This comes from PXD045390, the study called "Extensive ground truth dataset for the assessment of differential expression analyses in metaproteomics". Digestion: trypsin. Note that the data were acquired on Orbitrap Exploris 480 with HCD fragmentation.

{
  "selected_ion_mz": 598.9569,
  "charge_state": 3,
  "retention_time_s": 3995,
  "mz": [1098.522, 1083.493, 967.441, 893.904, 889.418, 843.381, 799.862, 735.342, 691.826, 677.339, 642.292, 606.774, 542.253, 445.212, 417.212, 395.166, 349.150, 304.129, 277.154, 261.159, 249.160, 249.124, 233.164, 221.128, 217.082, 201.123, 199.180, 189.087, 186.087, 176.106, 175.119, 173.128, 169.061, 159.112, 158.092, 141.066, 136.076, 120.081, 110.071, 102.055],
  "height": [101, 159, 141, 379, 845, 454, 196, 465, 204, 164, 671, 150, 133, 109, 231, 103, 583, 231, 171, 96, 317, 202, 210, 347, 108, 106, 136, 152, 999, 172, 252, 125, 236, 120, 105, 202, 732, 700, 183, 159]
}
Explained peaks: 102.055 imm. E, 110.071 imm. H, 136.076 imm. Y, 173.128 a2, 201.123 b2, 542.253 b10-H2O^2+, 677.339 y6-NH3, 1083.493 b10-H2O, 1098.522 y10
Leading candidate: VTMEHVTTSDGVDYIK (weak)
Precursor neutral mass: 1793.849 Da